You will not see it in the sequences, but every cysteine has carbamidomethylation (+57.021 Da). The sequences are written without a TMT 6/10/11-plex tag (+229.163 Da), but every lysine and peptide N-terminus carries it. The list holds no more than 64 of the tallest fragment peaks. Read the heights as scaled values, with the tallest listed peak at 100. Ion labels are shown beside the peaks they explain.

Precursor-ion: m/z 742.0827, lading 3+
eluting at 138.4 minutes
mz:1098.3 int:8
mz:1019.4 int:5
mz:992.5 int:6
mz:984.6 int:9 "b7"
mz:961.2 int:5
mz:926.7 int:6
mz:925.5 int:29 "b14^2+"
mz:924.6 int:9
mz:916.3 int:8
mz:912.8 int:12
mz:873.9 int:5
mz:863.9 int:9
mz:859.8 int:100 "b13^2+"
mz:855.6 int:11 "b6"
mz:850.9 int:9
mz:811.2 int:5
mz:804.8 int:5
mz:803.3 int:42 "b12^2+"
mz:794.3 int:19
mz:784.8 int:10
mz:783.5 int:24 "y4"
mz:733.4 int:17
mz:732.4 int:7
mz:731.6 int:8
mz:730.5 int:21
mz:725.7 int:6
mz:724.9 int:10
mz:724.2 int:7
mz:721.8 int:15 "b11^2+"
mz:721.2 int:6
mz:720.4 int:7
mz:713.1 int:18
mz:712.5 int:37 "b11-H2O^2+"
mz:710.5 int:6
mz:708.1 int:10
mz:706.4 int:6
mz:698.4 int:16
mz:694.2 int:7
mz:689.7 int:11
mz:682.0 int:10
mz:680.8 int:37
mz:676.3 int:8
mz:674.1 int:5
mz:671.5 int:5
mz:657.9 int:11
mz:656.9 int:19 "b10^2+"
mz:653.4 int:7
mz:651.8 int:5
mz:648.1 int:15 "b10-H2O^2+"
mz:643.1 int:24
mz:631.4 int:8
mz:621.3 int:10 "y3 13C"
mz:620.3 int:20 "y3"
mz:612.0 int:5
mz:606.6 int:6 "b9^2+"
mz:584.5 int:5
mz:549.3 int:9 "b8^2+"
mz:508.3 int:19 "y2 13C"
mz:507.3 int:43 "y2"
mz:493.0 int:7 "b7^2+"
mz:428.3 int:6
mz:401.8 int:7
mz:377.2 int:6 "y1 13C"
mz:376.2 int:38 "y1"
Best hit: VALENVELNTEYLMK
Estimated confidence: almost certain, 99%
Elemental formula: C94[13C]8H168N20[15N]2O30S
Calculated monoisotopic mass: 2223.2227 Da
Precursor error: +1.6 ppm
Intensity explained: 52%
Order not fixed by the main ion series: V1-V6

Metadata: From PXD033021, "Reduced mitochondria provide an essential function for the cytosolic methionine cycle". Source organism: Paratrimastix pyriformis. Sample conditions: material: cells; tmt channels: differential centrifugation subcellular fractions (LOPIT). Enzymatic digestion was performed using trypsin. Fragmentation by CID; spectra measured on Orbitrap Fusion. Fragment tolerance: 0.5 m/z.